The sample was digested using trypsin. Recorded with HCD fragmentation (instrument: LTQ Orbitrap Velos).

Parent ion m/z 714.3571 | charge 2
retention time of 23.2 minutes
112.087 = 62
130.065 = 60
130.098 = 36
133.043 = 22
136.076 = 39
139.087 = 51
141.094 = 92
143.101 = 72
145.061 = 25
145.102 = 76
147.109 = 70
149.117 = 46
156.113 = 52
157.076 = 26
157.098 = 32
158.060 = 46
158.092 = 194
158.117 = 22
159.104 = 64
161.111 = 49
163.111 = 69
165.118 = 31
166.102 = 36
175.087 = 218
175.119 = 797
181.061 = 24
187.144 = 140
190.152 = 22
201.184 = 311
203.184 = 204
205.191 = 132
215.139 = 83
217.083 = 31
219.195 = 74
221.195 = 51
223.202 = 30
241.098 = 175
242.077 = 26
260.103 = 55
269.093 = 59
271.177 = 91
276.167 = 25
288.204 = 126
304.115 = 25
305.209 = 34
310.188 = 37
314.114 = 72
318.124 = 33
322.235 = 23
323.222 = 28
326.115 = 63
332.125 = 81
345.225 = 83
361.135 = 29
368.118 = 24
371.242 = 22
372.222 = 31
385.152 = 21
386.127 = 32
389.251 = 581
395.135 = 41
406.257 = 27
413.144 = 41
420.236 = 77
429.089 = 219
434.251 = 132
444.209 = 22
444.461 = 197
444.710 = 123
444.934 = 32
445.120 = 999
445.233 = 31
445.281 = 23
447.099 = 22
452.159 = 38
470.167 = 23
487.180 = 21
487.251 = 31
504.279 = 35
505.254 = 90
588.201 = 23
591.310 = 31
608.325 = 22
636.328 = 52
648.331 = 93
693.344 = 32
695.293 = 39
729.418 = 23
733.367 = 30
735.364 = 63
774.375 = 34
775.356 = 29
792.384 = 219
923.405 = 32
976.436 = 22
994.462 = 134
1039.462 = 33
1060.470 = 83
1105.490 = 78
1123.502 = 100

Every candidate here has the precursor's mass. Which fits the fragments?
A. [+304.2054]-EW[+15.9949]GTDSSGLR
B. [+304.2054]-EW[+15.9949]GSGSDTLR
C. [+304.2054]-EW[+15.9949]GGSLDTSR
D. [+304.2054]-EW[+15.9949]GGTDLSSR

Option B.

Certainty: 90%
Peak assignments:
y1: 175.119
y3: 389.251
y8: 792.384
y1-NH3: 158.092
y9: 994.462
b1: 434.251
y2: 288.204
y6: 648.331
y2-NH3: 271.177
y7: 735.364
imm. R-NH3: 112.087
b2: 636.328
y4: 504.279
y8-H2O: 774.375
cleaved tag: 305.209
b7: 1039.462
b3: 693.344
y4-NH3: 487.251
y5: 591.310
y3-NH3: 372.222
GSDT internal: 361.135
y8-NH3: 775.356
a1: 406.257
SDT internal: 304.115
y3-H2O: 371.242